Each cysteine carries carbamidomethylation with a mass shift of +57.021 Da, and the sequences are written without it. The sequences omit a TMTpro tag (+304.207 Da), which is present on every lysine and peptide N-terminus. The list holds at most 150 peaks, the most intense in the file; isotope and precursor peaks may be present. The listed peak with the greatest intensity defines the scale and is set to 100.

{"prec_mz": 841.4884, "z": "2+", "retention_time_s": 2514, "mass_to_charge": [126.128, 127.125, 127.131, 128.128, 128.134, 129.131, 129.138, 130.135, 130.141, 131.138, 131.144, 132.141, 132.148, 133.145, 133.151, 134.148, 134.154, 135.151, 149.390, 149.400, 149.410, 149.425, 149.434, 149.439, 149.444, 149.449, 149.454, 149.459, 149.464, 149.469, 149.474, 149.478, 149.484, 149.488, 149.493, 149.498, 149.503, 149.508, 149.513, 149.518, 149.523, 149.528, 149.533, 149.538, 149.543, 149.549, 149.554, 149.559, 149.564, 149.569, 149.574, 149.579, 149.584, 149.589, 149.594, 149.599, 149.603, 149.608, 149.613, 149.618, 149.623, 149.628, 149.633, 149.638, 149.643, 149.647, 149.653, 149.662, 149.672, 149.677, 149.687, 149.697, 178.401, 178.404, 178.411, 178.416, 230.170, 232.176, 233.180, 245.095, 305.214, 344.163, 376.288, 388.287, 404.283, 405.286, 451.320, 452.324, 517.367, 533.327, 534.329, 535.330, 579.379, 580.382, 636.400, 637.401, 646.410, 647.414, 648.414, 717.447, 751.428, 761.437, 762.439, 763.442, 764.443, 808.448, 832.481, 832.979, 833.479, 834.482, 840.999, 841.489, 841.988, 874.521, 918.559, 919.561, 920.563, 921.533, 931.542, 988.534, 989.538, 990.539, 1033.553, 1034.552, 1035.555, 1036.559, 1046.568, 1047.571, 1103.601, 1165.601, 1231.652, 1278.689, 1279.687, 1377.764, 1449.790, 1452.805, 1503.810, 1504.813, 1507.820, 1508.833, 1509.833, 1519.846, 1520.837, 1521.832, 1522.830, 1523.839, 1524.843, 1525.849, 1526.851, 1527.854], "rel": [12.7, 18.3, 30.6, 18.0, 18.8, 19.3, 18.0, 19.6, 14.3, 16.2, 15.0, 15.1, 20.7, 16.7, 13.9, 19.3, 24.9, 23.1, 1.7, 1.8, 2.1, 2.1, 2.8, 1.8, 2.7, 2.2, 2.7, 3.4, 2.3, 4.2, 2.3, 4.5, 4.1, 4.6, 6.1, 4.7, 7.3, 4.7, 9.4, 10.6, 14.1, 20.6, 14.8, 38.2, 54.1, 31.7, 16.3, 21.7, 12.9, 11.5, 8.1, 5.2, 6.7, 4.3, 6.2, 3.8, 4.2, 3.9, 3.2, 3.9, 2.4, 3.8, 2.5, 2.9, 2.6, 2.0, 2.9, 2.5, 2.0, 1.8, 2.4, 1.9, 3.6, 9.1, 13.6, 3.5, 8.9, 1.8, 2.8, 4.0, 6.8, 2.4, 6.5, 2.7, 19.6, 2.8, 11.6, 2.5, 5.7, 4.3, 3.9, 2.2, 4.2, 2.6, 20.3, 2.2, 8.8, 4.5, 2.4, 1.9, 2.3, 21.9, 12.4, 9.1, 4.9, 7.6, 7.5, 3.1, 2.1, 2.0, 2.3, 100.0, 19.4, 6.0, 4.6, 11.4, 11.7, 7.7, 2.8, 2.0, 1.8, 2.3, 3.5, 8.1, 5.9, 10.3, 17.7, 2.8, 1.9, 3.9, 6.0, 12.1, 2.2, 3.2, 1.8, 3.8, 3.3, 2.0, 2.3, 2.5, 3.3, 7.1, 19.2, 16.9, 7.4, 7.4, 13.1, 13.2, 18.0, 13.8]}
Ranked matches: {"VLEDLGDGQK": 0.99}
Mods: only the fixed ones | Chemical formula: C61[13C]14H126N14[15N]4O24 | Precursor error: +4.7 ppm | Backbone bonds with an ion: 9 of 9 | Termini: one end was not made by the enzyme | Stretches of unproven order: none
Peak labels:
126.128	reporter ion
127.125	reporter ion
127.131	reporter ion
128.128	reporter ion
128.134	reporter ion
129.131	reporter ion
129.138	reporter ion
130.135	reporter ion
130.141	reporter ion
131.138	reporter ion
131.144	reporter ion
132.141	reporter ion
132.148	reporter ion
133.145	reporter ion
133.151	reporter ion
134.148	reporter ion
134.154	reporter ion
135.151	reporter ion
305.214	whole tag
376.288	a1
404.283	b1
405.286	b1 isotope
451.320	y1
452.324	y1 isotope
517.367	b2
579.379	y2
580.382	y2 isotope
636.400	y3
637.401	y3 isotope
646.410	b3
647.414	b3 isotope
648.414	b3 2nd isotope
751.428	y4
761.437	b4
762.439	b4 isotope
763.442	b4 2nd isotope
764.443	b4 3rd isotope
808.448	y5
832.481	precursor-H2O++
832.979	precursor-H2O++ isotope
833.479	precursor-H2O++ 2nd isotope
841.489	precursor++
841.988	precursor++ isotope
874.521	b5
921.533	y6
931.542	b6
1036.559	y7
1046.568	b7
1047.571	b7 isotope
1103.601	b8
1165.601	y8
1231.652	b9
1278.689	y9
1279.687	y9 isotope

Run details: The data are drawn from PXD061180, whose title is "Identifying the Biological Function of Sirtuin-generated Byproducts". Organism(s): Homo sapiens. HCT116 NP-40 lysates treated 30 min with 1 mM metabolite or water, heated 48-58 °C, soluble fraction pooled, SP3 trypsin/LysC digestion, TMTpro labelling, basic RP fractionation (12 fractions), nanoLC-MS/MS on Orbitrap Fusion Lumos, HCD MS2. Conditions of this sample: strain: HCT116; material: cell lysate; extract: soluble fraction after 48-58 °C heat gradient; multiplexed treatments: water control, O-acetyl-ADP-ribose, ADP-ribose, nicotinamide, NAD, AMP (1 mM each). The peptides come from proteins digested with trypsin. The spectra come from Orbitrap Fusion Lumos, and fragmentation was by HCD.